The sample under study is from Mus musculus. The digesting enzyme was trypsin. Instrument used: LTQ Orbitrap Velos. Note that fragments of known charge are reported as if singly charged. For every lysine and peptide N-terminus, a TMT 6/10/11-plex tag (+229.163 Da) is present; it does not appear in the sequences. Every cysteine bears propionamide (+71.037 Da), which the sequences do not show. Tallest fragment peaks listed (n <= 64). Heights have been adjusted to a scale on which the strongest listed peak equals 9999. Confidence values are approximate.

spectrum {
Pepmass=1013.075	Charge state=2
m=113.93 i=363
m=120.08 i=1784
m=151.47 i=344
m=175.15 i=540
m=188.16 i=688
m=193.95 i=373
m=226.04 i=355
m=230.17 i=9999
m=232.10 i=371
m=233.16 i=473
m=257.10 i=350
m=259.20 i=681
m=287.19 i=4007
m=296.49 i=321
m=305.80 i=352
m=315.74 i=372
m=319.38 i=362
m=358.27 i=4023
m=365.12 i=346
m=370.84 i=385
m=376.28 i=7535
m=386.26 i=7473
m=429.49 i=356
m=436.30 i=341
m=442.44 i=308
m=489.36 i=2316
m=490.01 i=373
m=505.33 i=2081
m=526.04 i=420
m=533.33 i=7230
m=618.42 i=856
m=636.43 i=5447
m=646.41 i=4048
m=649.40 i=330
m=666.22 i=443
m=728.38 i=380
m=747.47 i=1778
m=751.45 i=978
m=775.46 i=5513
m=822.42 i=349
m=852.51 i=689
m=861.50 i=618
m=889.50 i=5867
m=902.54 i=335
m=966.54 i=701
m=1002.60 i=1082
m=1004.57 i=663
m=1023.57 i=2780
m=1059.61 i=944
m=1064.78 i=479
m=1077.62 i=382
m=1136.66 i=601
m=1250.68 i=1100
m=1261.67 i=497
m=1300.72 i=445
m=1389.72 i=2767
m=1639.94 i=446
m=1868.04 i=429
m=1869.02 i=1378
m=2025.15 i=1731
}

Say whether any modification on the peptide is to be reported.
None.

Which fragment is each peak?
376.28 = y1 +K | 489.36 = y2 +I | 636.43 = y3 +F | 852.51 = y5 +TD | 966.54 = y6 +N | 1023.57 = y7 +G | 1136.66 = y8 +L | 287.19 = b1 +G | 386.26 = b2 +V | 533.33 = b3 +F | 646.41 = b4 +L | 775.46 = b5 +E | 889.50 = b6 +N | 1059.61 = b8 +LG | 1389.72 = b11 +NTD | 618.42 = y3-18 | 259.20 = a1 | 358.27 = a2 | 505.33 = a3 | 747.47 = a5 | 861.50 = a6 | 1004.57 = p-17^2+ | 2025.15 = p | 120.08 = immonium F | 230.17 = intact tag

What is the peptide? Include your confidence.
GVFLENLGNTDFIK
Chance of being right: 0.99
Also possible: none in contention

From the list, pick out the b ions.
b1, b2, b3, b4, b5, b6, b8 and b11.